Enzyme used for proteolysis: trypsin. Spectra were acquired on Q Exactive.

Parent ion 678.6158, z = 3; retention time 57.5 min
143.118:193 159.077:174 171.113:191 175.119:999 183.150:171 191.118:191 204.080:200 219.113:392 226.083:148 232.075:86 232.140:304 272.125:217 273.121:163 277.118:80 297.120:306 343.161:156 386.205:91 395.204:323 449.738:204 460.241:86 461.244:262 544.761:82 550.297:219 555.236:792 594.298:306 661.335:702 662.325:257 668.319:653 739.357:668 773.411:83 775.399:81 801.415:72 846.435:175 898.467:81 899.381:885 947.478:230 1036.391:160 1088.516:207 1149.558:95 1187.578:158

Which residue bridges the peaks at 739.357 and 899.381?
The gap equals 160.024 and corresponds to cysteine (C) with carbamidomethylation, which has a residue mass of 160.031.

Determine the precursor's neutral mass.
2032.826 Da [(m/z − 1.00728) × 3].

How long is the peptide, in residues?
Residue count: 18.

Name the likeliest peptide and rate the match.
SALTC[Carbamidomethyl]ESDDGVC[Carbamidomethyl]ALC[Carbamidomethyl]YGR
Probability correct: 0.99

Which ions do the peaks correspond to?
[(175.119, "y1"), (232.140, "y2"), (395.204, "y3"), (555.236, "y4"), (668.319, "y5"), (739.357, "y6"), (899.381, "y7"), (159.077, "b2"), (1036.391, "b10"), (204.080, "int(C[Carbamidomethyl]A-28)"), (232.075, "int(C[Carbamidomethyl]A)"), (272.125, "int(DGV)")]

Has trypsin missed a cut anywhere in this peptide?
None were missed.

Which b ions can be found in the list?
b2 and b10.

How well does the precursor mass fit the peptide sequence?
The computed m/z is 678.6169; the error is therefore -1.6 ppm.

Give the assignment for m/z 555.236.
m/z 555.236 represents y4, namely the last 4 residues (CYGR), charge 1+.